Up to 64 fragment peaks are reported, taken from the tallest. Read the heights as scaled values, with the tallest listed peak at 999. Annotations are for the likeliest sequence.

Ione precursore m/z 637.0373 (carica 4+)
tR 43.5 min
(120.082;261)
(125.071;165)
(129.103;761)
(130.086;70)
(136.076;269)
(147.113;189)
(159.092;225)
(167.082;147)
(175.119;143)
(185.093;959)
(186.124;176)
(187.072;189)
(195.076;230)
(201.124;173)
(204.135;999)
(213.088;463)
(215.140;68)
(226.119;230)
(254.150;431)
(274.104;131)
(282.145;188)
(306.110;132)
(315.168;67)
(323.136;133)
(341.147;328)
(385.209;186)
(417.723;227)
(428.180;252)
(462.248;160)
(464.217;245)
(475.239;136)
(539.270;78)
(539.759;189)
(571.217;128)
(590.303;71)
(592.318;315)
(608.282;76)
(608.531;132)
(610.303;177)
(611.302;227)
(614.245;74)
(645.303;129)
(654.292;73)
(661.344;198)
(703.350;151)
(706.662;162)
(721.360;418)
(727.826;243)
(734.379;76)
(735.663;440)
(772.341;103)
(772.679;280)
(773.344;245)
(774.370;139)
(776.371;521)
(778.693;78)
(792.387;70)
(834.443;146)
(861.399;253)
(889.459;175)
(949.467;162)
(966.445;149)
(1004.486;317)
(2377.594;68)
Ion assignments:
147.113: y(1)
204.135: y(2)
464.217: y(4)
592.318: y(5)
721.360: y(6)
834.443: y(7)
417.723: y(7)++
949.467: y(8)
475.239: y(8)++
539.759: y(9)++
654.292: y(11)++
727.826: y(12)++
966.445: y(15)++
706.662: y(17)+++
735.663: y(18)+++
608.282: y(20)++++
213.088: b(2)
341.147: b(3)
428.180: b(4)
614.245: b(6)
129.103: y(1)-H2O
130.086: y(1)-NH3
186.124: y(2)-H2O
315.168: y(3)-H2O
703.350: y(6)-H2O
195.076: b(2)-H2O
323.136: b(3)-H2O
185.093: a(2)
187.072: int(GE)
226.119: int(PQ)
274.104: int(SGE)
120.082: imm. F
136.076: imm. Y
159.092: imm. W
608.531: y(20)++++ isotope
First choice: DPQSGEWYKFNDEDIEKMEGK, very strong
Modified residues: none
Precursor mass error: +3.4 ppm
Explained intensity: 64%
Backbone bonds with an ion: 15 of 20
Protein's organism: Homo sapiens
Measured neutral mass: 2544.120 Da
Order taken from the database: G5-E6, W7-K9, N11-D12, M18-E19

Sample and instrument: The specimen is from Homo sapiens. The enzyme used for digestion was trypsin. MS2 fragmentation method: HCD.